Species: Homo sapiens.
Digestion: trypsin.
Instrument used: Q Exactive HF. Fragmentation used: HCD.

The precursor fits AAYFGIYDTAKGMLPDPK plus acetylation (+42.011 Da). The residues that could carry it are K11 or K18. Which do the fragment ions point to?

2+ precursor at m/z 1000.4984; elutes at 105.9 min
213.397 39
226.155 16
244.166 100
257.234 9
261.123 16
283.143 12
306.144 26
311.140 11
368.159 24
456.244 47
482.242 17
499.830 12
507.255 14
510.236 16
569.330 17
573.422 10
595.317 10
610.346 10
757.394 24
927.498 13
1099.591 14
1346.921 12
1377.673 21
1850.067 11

On the basis of y2+ at 244.166, y4+ at 456.244 and y7+ at 757.394, the site that fits is K11, not K18. Site assignment: K11 (AAYFGIYDTAK[Acetyl]GMLPDPK).

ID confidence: firm, 99%
Ion assignments: 226.155 = y2-H2O+ | 244.166 = y2+ | 283.143 = int YF-CO | 306.144 = b3+ | 311.140 = int YF | 368.159 = int YFG | 456.244 = y4+ | 482.242 = a5+ | 510.236 = b5+ | 569.330 = y5+ | 757.394 = y7+ | 927.498 = y8+ | 1099.591 = y10+ | 1377.673 = y12+